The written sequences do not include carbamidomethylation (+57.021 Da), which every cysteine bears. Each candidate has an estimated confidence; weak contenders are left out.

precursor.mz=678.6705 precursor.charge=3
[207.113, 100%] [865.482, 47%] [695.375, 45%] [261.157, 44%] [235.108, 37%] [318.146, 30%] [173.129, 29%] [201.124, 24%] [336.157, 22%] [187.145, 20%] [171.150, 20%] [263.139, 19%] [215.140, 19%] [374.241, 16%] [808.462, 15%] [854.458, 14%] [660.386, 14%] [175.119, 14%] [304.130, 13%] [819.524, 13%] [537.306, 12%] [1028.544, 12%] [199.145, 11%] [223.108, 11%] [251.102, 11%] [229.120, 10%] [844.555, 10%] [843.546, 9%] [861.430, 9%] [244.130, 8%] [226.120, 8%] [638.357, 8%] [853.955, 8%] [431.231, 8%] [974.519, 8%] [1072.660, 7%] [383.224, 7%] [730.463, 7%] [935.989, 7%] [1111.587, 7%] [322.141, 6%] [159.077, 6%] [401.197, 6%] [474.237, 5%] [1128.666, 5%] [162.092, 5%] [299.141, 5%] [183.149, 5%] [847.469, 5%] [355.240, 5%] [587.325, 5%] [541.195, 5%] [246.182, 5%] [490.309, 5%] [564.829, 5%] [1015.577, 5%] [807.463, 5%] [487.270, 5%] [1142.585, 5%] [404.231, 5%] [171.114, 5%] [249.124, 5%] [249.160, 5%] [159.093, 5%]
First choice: SFTLSAGNNNYGLGTYINK (99%)
PTMs: none | Elemental formula: C90H136N24O30 | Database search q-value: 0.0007 | Residues the ladder does not order: S1-F2, L4-N9, N18-K19
Fragment annotation: int(SA) 159.077; int(GL) 171.114; int(LS-CO) 173.129; int(TL-CO) 187.145; int(LS) 201.124; a2 207.113; int(TL) 215.140; b2 235.108; y2-NH3 244.130; int(FT) 249.124; y2 261.157; int(GTY-H2O) 304.130; b3-H2O 318.146; int(GTY) 322.141; b3 336.157; y3 374.241; b4-H2O 431.231; y4 537.306; y5 638.357; y6 695.375; y7 808.462; y8-H2O 847.469; y8 865.482; y9 1028.544; y10 1142.585

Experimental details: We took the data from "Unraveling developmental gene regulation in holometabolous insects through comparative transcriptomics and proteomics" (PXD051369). Sample species: Bombyx mori. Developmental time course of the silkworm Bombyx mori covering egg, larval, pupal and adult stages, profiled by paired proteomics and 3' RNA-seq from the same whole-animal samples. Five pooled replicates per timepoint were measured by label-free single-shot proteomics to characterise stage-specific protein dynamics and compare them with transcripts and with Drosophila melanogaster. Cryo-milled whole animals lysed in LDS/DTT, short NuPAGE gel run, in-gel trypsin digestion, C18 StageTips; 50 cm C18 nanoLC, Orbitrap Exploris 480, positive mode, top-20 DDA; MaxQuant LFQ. The enzyme used for digestion was trypsin. Acquisition: HCD on Orbitrap Exploris 480.